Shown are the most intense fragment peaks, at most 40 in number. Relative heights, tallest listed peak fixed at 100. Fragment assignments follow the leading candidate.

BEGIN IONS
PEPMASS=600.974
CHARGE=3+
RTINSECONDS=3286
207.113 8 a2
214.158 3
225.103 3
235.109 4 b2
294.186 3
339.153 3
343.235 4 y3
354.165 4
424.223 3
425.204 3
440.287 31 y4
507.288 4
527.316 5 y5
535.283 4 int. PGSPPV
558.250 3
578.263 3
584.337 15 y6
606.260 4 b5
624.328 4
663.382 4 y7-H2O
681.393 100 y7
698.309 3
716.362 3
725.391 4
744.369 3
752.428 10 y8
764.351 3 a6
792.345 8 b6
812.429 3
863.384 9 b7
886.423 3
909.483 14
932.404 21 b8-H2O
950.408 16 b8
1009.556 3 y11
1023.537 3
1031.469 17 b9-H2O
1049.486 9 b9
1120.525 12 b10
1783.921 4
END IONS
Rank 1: AYFSHWASVAPGSPPVK, probability 0.99
Formula: C86H121N21O22 | Calculated monoisotopic mass: 1799.8995 Da | Bonds covered: 11 of 16 | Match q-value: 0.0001

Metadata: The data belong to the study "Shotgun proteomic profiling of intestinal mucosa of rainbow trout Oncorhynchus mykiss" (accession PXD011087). The sample was obtained from Oncorhynchus mykiss. Sample conditions: material: posterior intestinal mucosa; treatment: mock exposure (sterile tryptic soya broth); time: 3 days post exposure; extract: FASP tryptic digest. Proteolysis: trypsin. Note that the instrument was TripleTOF 5600.